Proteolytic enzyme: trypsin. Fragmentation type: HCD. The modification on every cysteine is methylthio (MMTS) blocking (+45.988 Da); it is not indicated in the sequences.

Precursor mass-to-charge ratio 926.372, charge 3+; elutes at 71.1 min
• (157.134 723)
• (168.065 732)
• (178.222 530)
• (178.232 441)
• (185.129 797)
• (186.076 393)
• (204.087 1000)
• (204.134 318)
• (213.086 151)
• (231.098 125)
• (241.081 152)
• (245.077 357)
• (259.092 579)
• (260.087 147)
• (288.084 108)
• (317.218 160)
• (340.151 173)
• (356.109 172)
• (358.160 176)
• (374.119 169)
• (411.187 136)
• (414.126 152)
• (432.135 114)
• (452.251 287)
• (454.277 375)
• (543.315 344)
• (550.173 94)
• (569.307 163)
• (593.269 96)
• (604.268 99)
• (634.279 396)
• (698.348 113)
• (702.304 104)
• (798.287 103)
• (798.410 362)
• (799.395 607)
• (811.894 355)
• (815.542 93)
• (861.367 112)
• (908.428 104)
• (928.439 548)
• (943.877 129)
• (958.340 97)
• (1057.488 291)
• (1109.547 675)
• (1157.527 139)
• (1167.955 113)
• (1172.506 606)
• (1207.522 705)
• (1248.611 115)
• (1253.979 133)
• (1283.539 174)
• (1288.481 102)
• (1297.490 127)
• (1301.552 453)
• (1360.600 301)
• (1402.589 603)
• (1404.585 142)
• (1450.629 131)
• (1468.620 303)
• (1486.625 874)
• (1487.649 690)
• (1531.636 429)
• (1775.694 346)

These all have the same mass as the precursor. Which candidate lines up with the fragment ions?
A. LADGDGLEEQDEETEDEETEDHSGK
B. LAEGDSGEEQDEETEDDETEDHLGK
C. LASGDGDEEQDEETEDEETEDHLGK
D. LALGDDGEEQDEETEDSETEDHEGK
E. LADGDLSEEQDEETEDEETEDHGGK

The answer is C. Matches among the b and y ions: 2 for A, 8 for B, 14 for C, 2 for D and 2 for E.

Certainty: almost certain
Fragment assignments: a2 = 157.13, b2 = 185.13, y2 = 204.13, internal-SGD = 260.09, internal-DGD = 288.08, y3 = 317.22, internal-DEE-H2O = 356.11, internal-DEE = 374.12, y4 = 454.28, y5 = 569.31, y6 = 698.35, y7 = 799.40, y8 = 928.44, y16-NH3^2+ = 943.88, y9 = 1057.49, y10 = 1172.51, y11-H2O = 1283.54, y23-NH3^2+ = 1288.48, y11 = 1301.55, y12 = 1402.59, y13 = 1531.64, y15 = 1775.69